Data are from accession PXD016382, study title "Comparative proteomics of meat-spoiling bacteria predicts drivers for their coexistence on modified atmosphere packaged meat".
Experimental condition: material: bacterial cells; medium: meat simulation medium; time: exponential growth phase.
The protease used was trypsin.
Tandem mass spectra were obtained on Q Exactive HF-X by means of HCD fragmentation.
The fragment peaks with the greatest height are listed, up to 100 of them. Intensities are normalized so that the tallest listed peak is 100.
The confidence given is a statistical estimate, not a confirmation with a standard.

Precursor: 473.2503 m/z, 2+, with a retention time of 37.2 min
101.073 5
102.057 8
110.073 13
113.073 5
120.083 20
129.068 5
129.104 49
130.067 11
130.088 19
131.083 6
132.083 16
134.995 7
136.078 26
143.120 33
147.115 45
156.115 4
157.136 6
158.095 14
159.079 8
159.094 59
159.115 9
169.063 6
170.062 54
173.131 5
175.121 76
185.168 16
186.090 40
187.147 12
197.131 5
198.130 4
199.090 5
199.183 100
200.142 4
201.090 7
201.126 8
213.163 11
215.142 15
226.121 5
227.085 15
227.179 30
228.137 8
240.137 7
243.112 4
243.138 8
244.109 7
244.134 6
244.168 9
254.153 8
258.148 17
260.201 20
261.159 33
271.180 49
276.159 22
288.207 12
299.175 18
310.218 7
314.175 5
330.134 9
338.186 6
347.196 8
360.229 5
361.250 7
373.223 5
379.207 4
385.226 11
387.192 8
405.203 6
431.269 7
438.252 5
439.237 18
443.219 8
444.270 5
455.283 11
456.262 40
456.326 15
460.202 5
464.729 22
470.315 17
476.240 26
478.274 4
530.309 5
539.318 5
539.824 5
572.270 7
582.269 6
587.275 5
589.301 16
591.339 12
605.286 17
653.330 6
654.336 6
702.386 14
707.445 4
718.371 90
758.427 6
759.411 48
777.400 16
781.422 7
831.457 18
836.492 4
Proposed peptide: WGLNQAEK
Est. probability: 0.99
Not ruled out: none found
Chemical formula: C42H64N12O13; Matched intensity: 22%; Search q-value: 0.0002; Source protein: Esterase (CNY62_02910, A0A1D2LPE5); Residues: 124-131; Species: Brochothrix thermosphacta; Neutral mass: 944.486 Da; Order taken from the database: N4-Q5
Ions assigned:
ion	m/z
Imm-W	159.094
y1-H2O	129.104
y7	759.411
y1	147.115
precursor-NH3²⁺	464.729
y2	276.159
y1-NH3	130.088
y2-H2O	258.148
y5	589.301
y6	702.386
y3	347.196
Imm-E	102.057
b2	244.109
y5-NH3	572.270
b5-NH3	582.269
Imm-Q	101.073